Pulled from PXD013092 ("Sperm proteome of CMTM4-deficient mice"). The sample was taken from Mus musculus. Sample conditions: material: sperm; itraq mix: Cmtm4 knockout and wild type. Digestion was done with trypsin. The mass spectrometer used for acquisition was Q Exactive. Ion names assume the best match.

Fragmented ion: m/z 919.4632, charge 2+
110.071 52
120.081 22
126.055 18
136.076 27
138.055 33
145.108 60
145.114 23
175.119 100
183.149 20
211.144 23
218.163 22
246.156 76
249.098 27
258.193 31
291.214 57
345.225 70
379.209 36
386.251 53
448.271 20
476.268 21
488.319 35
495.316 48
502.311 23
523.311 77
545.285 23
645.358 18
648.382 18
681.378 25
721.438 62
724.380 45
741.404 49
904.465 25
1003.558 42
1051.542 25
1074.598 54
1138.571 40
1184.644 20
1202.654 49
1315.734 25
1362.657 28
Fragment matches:
  175.119 y1+
  741.404 y6+
  904.465 y7+
  1051.542 y8+
  1138.571 y9+
  1362.657 y11+
  246.156 b1+
  345.225 b2+
  476.268 b3+
  724.380 y6-NH3+
  545.285 b4-H2O+
  218.163 a1+
  448.271 a3+
  183.149 internal-PL-CO
  211.144 internal-PL
  110.071 imm H
  120.081 imm F
  136.076 imm Y
  145.108 whole tag
Candidates, best first: {"[iTRAQ4plex]-TVMSHSFYPPLMQR": 0.99}
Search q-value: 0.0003; Organism: Mus musculus; Precursor neutral mass: 1836.912 Da